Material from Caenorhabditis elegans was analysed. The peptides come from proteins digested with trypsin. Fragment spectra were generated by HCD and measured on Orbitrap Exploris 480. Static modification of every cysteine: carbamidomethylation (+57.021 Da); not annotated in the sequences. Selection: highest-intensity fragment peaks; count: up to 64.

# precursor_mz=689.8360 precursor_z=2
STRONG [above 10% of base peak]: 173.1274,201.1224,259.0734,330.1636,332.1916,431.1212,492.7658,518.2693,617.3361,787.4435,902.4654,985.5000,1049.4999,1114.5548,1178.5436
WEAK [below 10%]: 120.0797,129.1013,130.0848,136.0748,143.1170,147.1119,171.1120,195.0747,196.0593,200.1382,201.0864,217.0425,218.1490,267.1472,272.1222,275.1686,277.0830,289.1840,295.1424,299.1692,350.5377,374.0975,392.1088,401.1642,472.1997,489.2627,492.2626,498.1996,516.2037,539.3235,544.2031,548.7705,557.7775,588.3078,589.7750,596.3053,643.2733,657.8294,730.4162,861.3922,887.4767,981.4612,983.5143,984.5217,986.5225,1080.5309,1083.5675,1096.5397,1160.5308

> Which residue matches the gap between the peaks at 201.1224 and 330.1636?
Gap 129.0412: glutamate (E), residue mass 129.0426.

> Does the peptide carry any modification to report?
Yes, this peptide has oxidation on M4.

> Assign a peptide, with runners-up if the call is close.
1. SIEM[Oxidation]DGLVWGGAK (prob. 99%)

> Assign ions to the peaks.
147.1119 y1
218.1490 y2
275.1686 y3
332.1916 y4
518.2693 y5
617.3361 y6
730.4162 y7
787.4435 y8
902.4654 y9
1049.4999 y10
1178.5436 y11
589.7750 y11++
201.1224 b2
330.1636 b3
861.3922 b8
129.1013 y1-H2O
130.0848 y1-NH3
200.1382 y2-H2O
985.5000 y10-CH4SO
1160.5308 y11-H2O
557.7775 y11-CH4SO++
173.1274 a2
657.8294 prec-CH4SO++
143.1170 internal GL-CO
171.1120 internal GL
259.0734 internal EM[Oxidation]-H2O
277.0830 internal EM[Oxidation]
374.0975 internal EM[Oxidation]D-H2O
392.1088 internal EM[Oxidation]D

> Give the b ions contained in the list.
b2, b3 and b8.

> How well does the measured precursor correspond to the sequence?
The error is -1.7 ppm relative to the theoretical m/z of 689.8372.